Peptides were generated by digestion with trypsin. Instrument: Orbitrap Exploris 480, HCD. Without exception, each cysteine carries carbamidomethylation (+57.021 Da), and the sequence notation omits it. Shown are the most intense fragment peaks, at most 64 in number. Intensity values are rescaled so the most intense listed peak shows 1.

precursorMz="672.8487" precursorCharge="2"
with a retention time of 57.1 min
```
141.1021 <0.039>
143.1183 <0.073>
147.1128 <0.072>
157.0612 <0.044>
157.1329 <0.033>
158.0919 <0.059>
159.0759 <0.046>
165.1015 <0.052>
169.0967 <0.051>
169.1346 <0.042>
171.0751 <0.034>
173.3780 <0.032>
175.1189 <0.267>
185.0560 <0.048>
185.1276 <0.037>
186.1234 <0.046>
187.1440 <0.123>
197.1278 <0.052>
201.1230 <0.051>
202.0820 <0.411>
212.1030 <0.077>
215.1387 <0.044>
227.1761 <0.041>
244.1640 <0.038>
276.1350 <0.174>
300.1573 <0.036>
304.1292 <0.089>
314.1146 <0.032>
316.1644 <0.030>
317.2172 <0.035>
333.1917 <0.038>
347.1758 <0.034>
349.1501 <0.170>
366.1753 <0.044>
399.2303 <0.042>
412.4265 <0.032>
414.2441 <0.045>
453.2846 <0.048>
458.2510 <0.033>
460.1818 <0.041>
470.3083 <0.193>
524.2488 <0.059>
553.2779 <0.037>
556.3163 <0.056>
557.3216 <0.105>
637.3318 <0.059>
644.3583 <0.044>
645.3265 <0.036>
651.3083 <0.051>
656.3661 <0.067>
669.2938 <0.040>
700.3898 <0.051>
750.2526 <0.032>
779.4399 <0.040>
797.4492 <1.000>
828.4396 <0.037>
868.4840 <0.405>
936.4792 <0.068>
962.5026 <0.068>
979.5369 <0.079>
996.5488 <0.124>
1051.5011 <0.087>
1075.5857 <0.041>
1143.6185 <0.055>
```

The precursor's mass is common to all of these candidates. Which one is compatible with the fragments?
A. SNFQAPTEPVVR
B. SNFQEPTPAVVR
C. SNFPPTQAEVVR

Answer: A (SNFQAPTEPVVR). The counts of b and y ions that match are 10 for A, 6 for B and 5 for C.

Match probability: 99%
Fragment matches:
  175.1189 y1
  470.3083 y4
  700.3898 y6
  797.4492 y7
  399.2303 y7++
  868.4840 y8
  996.5488 y9
  1143.6185 y10
  202.0820 b2
  349.1501 b3
  158.0919 y1-NH3
  453.2846 y4-NH3
  779.4399 y7-H2O
  185.0560 b2-NH3
  460.1818 b4-NH3
  141.1021 internal AP-CO
  169.0967 internal AP
  169.1346 internal PV-CO
  197.1278 internal PV
  276.1350 internal FQ